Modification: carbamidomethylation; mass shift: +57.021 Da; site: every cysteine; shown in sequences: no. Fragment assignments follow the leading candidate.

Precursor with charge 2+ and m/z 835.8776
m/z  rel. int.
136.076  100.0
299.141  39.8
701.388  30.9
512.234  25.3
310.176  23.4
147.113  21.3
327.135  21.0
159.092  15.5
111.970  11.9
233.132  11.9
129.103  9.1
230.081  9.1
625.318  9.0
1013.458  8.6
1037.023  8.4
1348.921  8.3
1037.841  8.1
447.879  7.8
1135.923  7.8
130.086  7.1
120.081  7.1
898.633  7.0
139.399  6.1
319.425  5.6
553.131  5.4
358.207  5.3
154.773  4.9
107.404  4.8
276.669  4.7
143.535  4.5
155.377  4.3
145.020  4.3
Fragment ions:
mz,ion
147.113,y1
310.176,y2
512.234,y4
625.318,y5
1013.458,y8
327.135,b2
129.103,y1-H2O
130.086,y1-NH3
299.141,a2
136.076,Imm-Y
159.092,Imm-W
ID: YYM[Oxidation]LADSWISDYK
How sure: 99%
Modified residues: oxidation on M3; Chemical formula: C78H107N15O24S; Bonds covered: 6 of 12; Source protein: Lipoprotein (TPE_0940, S6A3C4); Stretches of unproven order: M3-A5, D6-W8, S10-D11

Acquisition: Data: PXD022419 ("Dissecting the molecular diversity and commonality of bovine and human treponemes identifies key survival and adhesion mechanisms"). Conditions of this sample: organism: Treponema pedis; material: cell pellet. Digestion was done with trypsin. Instrument | Q Exactive.